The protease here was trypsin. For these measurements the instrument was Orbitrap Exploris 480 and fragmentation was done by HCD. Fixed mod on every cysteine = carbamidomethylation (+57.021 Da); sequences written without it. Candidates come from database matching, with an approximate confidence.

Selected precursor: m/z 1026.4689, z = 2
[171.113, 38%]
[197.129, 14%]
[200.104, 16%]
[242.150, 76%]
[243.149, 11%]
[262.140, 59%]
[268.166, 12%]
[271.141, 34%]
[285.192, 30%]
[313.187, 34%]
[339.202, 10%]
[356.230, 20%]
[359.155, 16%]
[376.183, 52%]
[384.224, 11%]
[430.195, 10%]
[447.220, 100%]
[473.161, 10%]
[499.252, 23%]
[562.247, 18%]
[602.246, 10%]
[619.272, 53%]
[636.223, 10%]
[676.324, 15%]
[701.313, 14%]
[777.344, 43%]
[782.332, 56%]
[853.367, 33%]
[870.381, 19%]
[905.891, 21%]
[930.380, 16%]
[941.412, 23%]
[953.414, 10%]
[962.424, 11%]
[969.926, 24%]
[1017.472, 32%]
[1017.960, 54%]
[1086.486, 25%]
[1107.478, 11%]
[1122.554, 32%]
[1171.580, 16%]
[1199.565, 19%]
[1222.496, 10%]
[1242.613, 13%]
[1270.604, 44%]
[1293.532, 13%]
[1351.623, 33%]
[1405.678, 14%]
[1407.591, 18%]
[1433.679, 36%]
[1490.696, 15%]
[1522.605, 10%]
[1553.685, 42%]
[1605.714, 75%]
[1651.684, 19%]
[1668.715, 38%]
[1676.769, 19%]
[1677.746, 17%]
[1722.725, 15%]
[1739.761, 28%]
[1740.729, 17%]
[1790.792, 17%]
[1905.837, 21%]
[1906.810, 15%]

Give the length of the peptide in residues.
20 residues.

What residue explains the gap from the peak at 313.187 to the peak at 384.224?
The spacing comes out at 71.037. That corresponds to alanine (A), residue mass 71.037.

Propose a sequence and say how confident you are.
LGAAADSDNDRIAYGDANDK
Chance of being right: 99%

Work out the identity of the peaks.
171.113 = b2, 200.104 = int. GAA, 242.150 = b3, 262.140 = y2, 271.141 = int. GAAA, 285.192 = a4, 313.187 = b4, 356.230 = a5, 359.155 = y3-NH3, 376.183 = y3, 384.224 = b5, 430.195 = y4-NH3, 447.220 = y4, 499.252 = b6, 562.247 = y5, 602.246 = y6-NH3, 619.272 = y6, 676.324 = y12++, 701.313 = b8, 777.344 = y14++, 782.332 = y7, 853.367 = y8, 870.381 = y16++, 905.891 = y17++, 930.380 = b10, 941.412 = y18++, 953.414 = b19++, 969.926 = y19++, 1017.472 = parent-H2O++, 1017.960 = parent-NH3++, 1086.486 = b11, 1122.554 = y10, 1199.565 = b12, 1242.613 = a13, 1270.604 = b13, 1351.623 = y12, 1405.678 = a14, 1433.679 = b14, 1490.696 = b15, 1553.685 = y14, 1605.714 = b16, 1651.684 = y15-NH3, 1668.715 = y15, 1676.769 = b17, 1722.725 = y16-NH3, 1739.761 = y16, 1790.792 = b18, 1905.837 = b19

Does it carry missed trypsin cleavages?
1 found, after R11.

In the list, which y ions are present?
y2, y3, y4, y5, y6, y7, y8, y10, y12, y14, y15, y16, y17, y18 and y19.

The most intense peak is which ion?
The ion y4 gives the peak at m/z 447.220; it corresponds to the last 4 residues (ANDK), charge 1+.

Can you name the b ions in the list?
b2, b3, b4, b5, b6, b8, b10, b11, b12, b13, b14, b15, b16, b17, b18 and b19.